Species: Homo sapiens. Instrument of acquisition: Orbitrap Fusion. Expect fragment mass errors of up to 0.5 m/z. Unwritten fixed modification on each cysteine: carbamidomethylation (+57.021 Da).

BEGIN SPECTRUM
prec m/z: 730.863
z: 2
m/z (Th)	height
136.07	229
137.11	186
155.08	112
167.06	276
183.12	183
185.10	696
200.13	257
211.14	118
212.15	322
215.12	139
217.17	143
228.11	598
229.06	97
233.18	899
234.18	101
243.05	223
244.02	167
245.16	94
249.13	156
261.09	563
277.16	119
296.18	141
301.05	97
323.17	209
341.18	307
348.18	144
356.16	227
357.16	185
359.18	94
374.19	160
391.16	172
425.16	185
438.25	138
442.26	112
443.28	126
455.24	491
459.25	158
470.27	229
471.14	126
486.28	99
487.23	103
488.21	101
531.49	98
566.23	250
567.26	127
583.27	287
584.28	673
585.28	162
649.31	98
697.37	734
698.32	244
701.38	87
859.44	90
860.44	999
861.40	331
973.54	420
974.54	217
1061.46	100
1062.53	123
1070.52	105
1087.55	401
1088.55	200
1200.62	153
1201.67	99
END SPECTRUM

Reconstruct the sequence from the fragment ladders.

The precursor m/z of 730.863 at charge 2+ translates to a neutral mass of 1459.711 Da.

With water plus a proton (19.018) as the starting point, the y ladder from the C-terminus reads:
y(n) 155.08: +136.06 = an open gap
y(n) 212.15: +57.07 = G
y(n) 341.18: +129.03 = E
y(n) 455.24: +114.06 = N
y(n) 584.28: +129.04 = E
y(n) 697.37: +113.09 = L/I
y(n) 860.44: +163.07 = Y
y(n) 973.54: +113.10 = L/I
y(n) 1087.55: +114.01 = N
y(n) 1200.62: +113.07 = L/I
Final y -> MH+: 260.10 = perhaps E + M, or F + L/I, or L/I + M(+15.99), or P + Y (order unknown)

b series, reading in from the N-terminus, initial value a proton (1.007):
b2 261.09: +260.08 = perhaps E + M, or F + L/I, or L/I + M(+15.99), or P + Y (order unknown)
b3 374.19: +113.10 = L/I
b4 488.21: +114.02 = N

The steps fix {260.08}LNLYLENEG{136.06}, where a mass stands for residues that they leave open. I and L are not distinguished.

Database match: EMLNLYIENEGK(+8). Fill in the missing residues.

EM weighs 260.083, for the gap of 260.08.
K(+8) weighs 136.109, for the gap of 136.06.
Total: 1459.711 Da calculated, 1459.711 Da from the precursor.

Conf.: secure, 99%
What each peak is: 155.08 (y1); 212.15 (y2); 341.18 (y3); 455.24 (y4); 584.28 (y5); 697.37 (y6); 860.44 (y7); 973.54 (y8); 487.23 (y8^2+); 1087.55 (y9); 1200.62 (y10); 261.09 (b2); 374.19 (b3); 488.21 (b4); 323.17 (y3-H2O); 438.25 (y4-NH3); 566.23 (y5-H2O); 1070.52 (y9-NH3); 243.05 (b2-H2O); 356.16 (b3-H2O); 470.27 (b4-H2O); 583.27 (b5-H2O); 859.44 (b7-H2O); 233.18 (a2); 136.07 (immonium Y); 585.28 (y5 iso1); 698.32 (y6 iso1); 861.40 (y7 iso1); 974.54 (y8 iso1); 1088.55 (y9 iso1); 1201.67 (y10 iso1)